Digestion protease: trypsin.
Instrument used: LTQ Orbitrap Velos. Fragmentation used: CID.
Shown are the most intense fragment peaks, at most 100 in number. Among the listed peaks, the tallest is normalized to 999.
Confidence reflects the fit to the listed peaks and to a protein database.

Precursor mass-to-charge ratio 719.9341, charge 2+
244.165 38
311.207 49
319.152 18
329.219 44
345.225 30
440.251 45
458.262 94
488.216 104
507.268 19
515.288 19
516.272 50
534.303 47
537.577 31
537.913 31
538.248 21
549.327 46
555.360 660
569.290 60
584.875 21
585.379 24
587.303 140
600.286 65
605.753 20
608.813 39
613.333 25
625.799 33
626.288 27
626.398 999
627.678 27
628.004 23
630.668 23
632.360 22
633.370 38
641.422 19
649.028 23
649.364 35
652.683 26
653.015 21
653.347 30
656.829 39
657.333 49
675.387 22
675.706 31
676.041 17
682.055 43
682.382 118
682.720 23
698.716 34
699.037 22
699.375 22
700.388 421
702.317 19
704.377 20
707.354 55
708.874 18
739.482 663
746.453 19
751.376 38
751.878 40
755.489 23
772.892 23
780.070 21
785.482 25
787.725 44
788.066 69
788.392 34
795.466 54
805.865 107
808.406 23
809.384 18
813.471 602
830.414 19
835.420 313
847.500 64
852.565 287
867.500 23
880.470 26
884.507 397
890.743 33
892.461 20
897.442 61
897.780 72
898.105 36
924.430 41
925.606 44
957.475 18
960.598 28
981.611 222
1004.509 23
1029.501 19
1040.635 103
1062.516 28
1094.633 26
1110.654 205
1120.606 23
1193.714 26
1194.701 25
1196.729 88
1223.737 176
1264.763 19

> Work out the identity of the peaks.
345.225 y3, 555.360 y5, 626.398 y6, 739.482 y7, 852.565 y8, 981.611 y9, 1110.654 y10, 1223.737 y11, 329.219 b3, 458.262 b4, 587.303 b5, 700.388 b6, 813.471 b7, 884.507 b8, 1193.714 b11, 311.207 b3-18, 440.251 b4-18, 569.290 b5-18, 682.382 b6-18, 795.466 b7-18

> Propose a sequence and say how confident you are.
SKLEELIAPIVAR
Posterior probability: 99%
Close rivals: none in contention

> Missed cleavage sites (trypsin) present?
Missed sites: 1, after K2.

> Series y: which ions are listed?
y3, y5, y6, y7, y8, y9, y10 and y11.

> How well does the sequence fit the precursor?
m/z calculated: 719.9350. Resulting error: -1.3 ppm.

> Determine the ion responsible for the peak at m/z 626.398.
The peak at m/z 626.398 is the ion y6, which here means the last 6 residues (APIVAR), charge 1+.